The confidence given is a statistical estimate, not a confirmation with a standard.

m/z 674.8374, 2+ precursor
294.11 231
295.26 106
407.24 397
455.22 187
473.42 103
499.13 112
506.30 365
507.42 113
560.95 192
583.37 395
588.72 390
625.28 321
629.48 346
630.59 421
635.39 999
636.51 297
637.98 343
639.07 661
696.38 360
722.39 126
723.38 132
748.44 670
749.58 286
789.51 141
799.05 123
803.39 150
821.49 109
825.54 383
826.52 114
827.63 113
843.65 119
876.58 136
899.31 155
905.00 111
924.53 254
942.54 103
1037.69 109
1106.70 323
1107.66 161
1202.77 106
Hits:
1. EIDDQIEVIM(ox)K | very high, 99%
Monoisotopic mass: 1347.6592 Da
Bond coverage: 7 of 10
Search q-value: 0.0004
Peaks accounted for:
294.11,y2
407.24,y3
455.22,b4-H2O
506.30,y4
507.42,y4 isotope
635.39,y5
636.51,y5 isotope
696.38,b6-H2O
748.44,y6
749.58,y6 isotope
876.58,y7
924.53,b8-H2O
942.54,b8
1106.70,y9
1107.66,y9 isotope

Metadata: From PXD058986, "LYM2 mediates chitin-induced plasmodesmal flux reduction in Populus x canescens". Species: Populus tremula x Populus alba. Conditions of this sample: strain: INRA 717-1B4; material: leaf; extract: chitin bead affinity pull-down, SDS-PAGE gel slice in-gel tryptic digest. The peptides result from digestion with trypsin. Instrument used: LTQ Orbitrap Velos. Fragment masses are of low resolution, good to about 0.5 m/z.